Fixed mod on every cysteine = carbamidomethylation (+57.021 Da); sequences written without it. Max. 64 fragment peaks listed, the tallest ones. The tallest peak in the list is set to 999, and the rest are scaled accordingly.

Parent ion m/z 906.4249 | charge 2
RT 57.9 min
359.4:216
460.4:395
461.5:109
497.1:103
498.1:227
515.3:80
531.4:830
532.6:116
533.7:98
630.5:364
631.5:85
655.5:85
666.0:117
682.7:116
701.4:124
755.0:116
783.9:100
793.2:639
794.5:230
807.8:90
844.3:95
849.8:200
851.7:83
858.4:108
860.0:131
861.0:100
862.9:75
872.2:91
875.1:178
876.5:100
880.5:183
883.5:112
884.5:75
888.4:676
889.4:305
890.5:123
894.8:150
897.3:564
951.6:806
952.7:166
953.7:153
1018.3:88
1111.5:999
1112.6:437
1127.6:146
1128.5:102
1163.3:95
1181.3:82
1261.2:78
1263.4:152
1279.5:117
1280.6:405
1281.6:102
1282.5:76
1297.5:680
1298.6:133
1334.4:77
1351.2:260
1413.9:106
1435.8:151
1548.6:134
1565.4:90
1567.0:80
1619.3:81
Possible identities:
* LN(deam)GNDWCGTYVATIAR (confidence 85%)
Formula: C78H118N22O26S
Monoisotopic mass: 1810.8308 Da
Mass error: +2.4 ppm
Bonds covered: 8 of 15
Precursor neutral mass: 1810.835 Da
Order not fixed by the main ion series: L1-D5, T9-Y10, I14-R16
Peak assignments: [(359.4, "y3"), (460.4, "y4"), (461.5, "y4 13C"), (497.1, "b5-H2O"), (498.1, "b5-NH3"), (515.3, "b5"), (531.4, "y5"), (532.6, "y5 13C"), (630.5, "y6"), (631.5, "y6 13C"), (701.4, "b6"), (844.3, "b7-NH3"), (876.5, "y8-H2O"), (894.8, "y8"), (897.3, "precursor-H2O(2+)"), (951.6, "y9"), (952.7, "y9 13C"), (1111.5, "y10"), (1112.6, "y10 13C"), (1297.5, "y11"), (1298.6, "y11 13C")]

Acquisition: The sample comes from Verticillium longisporum. Recorded for this sample: strain: Vl43; material: culture supernatant (exoproteome); medium: simulated xylem medium; time: 4 days in test medium after 4 days pre-culture. Cleavage enzyme: trypsin. Acquisition: CID on LTQ Orbitrap Velos. Fragment masses are of low resolution, good to about 0.5 m/z.